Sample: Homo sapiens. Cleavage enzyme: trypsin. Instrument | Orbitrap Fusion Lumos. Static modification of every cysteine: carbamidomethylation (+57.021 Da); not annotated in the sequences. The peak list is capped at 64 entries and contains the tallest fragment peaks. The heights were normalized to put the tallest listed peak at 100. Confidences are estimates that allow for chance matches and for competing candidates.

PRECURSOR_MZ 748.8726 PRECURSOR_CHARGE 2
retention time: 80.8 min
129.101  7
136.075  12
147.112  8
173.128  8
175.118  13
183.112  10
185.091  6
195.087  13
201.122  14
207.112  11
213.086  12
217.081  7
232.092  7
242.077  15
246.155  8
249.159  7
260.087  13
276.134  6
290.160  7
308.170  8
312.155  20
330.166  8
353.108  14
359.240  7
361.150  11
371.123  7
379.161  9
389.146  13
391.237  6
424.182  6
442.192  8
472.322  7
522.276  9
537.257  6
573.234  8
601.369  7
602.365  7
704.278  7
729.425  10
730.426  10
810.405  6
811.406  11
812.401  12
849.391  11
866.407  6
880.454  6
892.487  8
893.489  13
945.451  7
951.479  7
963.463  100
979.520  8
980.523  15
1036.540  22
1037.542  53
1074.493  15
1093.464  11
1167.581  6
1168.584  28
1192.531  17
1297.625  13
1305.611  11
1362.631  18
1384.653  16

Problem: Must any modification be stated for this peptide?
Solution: The answer is no.

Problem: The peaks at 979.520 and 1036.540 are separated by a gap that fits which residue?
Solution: gap=57.020; residue=glycine (G); residue mass=57.021

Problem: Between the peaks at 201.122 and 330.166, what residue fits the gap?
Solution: Subtraction gives 129.044, which matches the residue mass of glutamate (E) (129.043).

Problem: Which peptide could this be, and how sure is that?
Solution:
1) ISEMGSYQELLAR 99%

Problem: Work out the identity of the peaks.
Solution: immonium Y (136.075) | a2 (173.128) | y1 (175.118) | b2-H2O (183.112) | b2 (201.122) | y2 (246.155) | b3-H2O (312.155) | b3 (330.166) | y3 (359.240) | int SYQ-H2O (361.150) | int SYQ (379.161) | y4 (472.322) | y5 (601.369) | y6 (729.425) | y7 (892.487) | y8 (979.520) | y9 (1036.540) | y10 (1167.581) | b12-NH3 (1305.611)

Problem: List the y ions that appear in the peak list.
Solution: y1, y2, y3, y4, y5, y6, y7, y8, y9 and y10.

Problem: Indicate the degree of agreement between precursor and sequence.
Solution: Calculation gives m/z 748.8743, hence an error of -2.3 ppm.

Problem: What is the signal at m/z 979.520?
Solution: m/z 979.520 = y8; the last 8 residues (SYQELLAR), charge 1+.